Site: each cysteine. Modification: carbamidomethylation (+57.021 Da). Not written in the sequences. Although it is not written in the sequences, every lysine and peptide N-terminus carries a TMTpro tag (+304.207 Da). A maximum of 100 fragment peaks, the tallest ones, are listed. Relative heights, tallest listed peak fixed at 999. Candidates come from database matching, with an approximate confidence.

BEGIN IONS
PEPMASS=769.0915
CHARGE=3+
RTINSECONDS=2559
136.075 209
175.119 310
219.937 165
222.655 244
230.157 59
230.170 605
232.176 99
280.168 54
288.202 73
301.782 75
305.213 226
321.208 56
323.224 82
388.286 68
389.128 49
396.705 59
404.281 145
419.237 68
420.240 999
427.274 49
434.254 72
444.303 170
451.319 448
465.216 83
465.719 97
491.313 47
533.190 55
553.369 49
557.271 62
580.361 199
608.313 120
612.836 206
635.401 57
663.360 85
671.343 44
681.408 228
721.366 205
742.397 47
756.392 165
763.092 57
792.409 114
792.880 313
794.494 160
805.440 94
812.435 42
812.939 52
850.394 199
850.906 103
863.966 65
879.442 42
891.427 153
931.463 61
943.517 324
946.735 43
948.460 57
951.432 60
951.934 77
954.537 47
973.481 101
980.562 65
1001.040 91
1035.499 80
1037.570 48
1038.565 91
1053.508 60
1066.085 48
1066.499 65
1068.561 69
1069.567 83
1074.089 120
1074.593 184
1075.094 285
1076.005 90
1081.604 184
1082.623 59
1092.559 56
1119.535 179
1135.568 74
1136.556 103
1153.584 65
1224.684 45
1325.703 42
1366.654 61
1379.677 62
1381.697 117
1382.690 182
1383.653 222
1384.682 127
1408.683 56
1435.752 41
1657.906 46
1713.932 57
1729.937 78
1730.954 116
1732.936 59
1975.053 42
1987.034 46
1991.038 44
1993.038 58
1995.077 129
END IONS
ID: N[Deamidated]GKAEDTGELTEK (99%)
Modified residues: deamidation on N1 | Chemical formula: C80[13C]21H168N18[15N]6O35 | Monoisotopic mass: 2304.2631 Da | Matched intensity: 29% | Bond coverage: 7 of 12 | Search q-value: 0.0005
Identified fragments: intact tag at 305.213 | b1 at 420.240 | y1 at 451.319 | y2 at 580.361 | b6^2 at 612.836 | b7^2 at 663.360 | y3 at 681.408 | b9^2 at 756.392 | precursor-H2O^3 at 763.092 | y4 at 794.494 | b10^2 at 812.939 | y12^2 at 943.517 | y6 at 980.562 | y7 at 1081.604 | b7 at 1325.703 | y10-NH3 at 1379.677

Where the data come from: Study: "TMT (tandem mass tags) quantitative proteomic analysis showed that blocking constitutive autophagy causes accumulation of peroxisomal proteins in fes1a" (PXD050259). The sample originates from Arabidopsis thaliana. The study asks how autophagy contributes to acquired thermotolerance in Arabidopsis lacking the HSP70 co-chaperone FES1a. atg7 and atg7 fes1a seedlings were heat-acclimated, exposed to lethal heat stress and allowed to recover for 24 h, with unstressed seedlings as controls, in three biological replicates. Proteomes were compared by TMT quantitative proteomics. Experimental condition: material: seedlings; medium: MS solid medium. The proteins had been digested by trypsin. How were the spectra acquired? On Q Exactive HF, using HCD.